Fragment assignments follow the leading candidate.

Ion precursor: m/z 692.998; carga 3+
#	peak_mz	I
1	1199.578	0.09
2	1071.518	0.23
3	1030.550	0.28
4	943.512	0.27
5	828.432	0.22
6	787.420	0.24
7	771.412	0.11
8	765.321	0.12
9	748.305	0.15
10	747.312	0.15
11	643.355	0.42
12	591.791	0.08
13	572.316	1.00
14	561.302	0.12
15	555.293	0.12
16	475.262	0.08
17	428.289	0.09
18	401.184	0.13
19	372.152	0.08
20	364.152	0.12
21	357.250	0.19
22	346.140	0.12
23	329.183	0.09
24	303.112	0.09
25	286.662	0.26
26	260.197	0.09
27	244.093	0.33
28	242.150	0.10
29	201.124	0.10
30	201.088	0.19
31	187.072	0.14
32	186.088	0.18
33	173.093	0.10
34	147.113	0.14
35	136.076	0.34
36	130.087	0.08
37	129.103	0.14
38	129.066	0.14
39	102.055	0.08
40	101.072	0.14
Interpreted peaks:
y4: 475.262
y5: 572.316
y5^2+: 286.662
y6: 643.355
y7: 771.412
y8: 828.432
y11: 1071.518
y12: 1199.578
b2: 201.088
b3: 364.152
b7: 765.321
y5-NH3: 555.293
b3-H2O: 346.140
b7-H2O: 747.312
b7-NH3: 748.305
a1: 102.055
a2: 173.093
QG internal: 186.088
GE internal: 187.072
LQ internal: 242.150
GGE internal: 244.093
MGN internal: 303.112
QGGE internal: 372.152
immonium Q: 101.072
immonium Y: 136.076
Call: EAYMGNVLQGGEGQAPTRQA
Estimated confidence: 0.99
Other possibilities: none in contention
Modifications: none; Explained intensity: 69%; Species: Homo sapiens; Observed mass: 2075.972 Da

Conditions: The sample was sourced from Homo sapiens. The peptide ions were fragmented by HCD.